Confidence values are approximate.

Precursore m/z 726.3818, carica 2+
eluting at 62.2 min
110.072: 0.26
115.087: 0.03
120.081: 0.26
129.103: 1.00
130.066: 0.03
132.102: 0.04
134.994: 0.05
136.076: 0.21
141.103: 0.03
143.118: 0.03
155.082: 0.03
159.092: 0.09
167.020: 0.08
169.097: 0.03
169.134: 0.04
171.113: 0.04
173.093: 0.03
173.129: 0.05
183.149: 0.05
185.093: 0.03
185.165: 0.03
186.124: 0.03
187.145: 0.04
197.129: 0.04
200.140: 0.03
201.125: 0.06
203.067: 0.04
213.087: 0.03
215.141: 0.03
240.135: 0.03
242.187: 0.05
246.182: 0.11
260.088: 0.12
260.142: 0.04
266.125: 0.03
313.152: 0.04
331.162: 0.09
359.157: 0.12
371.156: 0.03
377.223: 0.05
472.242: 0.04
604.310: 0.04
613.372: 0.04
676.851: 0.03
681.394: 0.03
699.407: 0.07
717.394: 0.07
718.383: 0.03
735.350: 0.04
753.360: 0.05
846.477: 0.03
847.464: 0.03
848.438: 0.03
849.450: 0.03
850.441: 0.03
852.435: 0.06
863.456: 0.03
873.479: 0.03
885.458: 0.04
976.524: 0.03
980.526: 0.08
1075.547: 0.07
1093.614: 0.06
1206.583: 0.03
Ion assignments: {"y2+ +KV": 246.182, "y3+ +M": 377.223, "y6+ +FND": 753.360, "y7+ +V": 852.435, "y8+ +K": 980.526, "y9+ +I": 1093.614, "b2+ +SD": 203.067, "b3+ +G": 260.088, "b4+ +V": 359.157, "b5+ +I": 472.242, "b7+ +KV": 699.407, "b8+ +F": 846.477, "b10+ +ND": 1075.547, "b11+ +M": 1206.583, "y6-H2O+": 735.350, "b7-H2O+": 681.394, "a4+": 331.162, "imm. F": 120.081}
Top hit: SDGVIKVFNDMKV - very strong, 99%
Modified residues: none
Molecular formula: C64H106N16O20S
Theoretical neutral mass: 1450.7490 Da
Matched intensity: 30%
Bonds covered: 9 of 12
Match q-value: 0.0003
Source protein: Cofilin-1 (CFL1, P23528)
Protein's organism: Homo sapiens
Precursor neutral mass: 1450.749 Da
Order not fixed by the main ion series: S1-D2, N9-D10, K12-V13

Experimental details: Organisms in this study: Escherichia coli and Homo sapiens. Conditions of this sample: strain: A549; material: cells. Sample preparation did not include digestion with a protease. Instrument: Orbitrap Exploris 480, HCD.